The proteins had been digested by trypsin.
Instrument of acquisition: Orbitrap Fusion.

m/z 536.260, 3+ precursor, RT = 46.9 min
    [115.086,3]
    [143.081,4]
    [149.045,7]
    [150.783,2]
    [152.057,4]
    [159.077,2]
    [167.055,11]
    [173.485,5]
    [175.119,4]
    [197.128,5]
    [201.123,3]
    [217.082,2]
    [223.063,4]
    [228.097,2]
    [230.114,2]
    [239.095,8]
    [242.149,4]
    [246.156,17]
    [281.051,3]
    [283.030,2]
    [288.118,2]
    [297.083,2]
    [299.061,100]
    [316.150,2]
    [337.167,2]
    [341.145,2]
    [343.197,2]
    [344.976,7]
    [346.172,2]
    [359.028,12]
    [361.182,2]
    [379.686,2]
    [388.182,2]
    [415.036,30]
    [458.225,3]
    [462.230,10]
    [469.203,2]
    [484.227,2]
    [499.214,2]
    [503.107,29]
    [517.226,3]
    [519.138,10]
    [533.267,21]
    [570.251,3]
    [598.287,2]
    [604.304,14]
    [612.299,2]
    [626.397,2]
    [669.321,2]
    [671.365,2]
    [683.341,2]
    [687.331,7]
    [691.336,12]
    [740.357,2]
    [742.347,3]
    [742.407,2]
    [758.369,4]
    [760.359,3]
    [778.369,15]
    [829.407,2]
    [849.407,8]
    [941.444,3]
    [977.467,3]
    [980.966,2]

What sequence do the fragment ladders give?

The precursor at m/z 536.260 with charge 3+ has a neutral mass of 1605.758 Da.

Starting from water plus a proton (19.018), the y series reads from the C-terminus:
y1 175.119: +156.101 = R
y2 246.156: +71.037 = A
y3 361.182: +115.026 = D
y4 462.230: +101.048 = T
y5 533.267: +71.037 = A
y6 604.304: +71.037 = A
y7 691.336: +87.032 = S
y8 778.369: +87.033 = S
y9 849.407: +71.038 = A
y? 977.467: +128.060 = maybe Q, or A + G; order not shown
Mass difference, last y ion to MH+: 629.30 = an open gap

We read the b series from the N-terminus, starting from a proton (1.007):
b2 143.081: +142.074 = a gap consistent with A + A
b3 242.149: +99.068 = V
b4 343.197: +101.048 = T
b5 458.225: +115.028 = D
b? 687.331: +229.106 = maybe Q + T; order not shown
b? 758.369: +71.038 = A
b? 829.407: +71.038 = A

Across the two ladders, b 458.225 to the complement of y 977.467: 172.08 = maybe A + T; order not shown
Across the two ladders, b 687.331 to the complement of y 977.467: 57.03 = G

These steps get as far as (142.074 Da)VTD(172.08 Da)GAASSAATDAR, leaving the gaps open.

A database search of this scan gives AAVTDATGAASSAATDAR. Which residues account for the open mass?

142.074 Da is AA, whose residues add up to 142.074.
172.08 Da is AT, whose residues add up to 172.085.
The peptide's calculated mass is 1605.759 Da.

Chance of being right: 99%
What each peak is:
533.267: y5
246.156: y2
778.369: y8
604.304: y6
691.336: y7
462.230: y4
849.407: y9
687.331: b8
143.081: b2
242.149: b3
758.369: b9
175.119: y1
977.467: y11
115.086: a2
760.359: y8-H2O
458.225: b5
337.167: y7-H2O++
361.182: y3
669.321: b8-H2O
316.150: internal VTD
343.197: b4
346.172: y7++
288.118: internal TDA
740.357: b9-H2O
230.114: internal ATG
829.407: b10
612.299: b7-H2O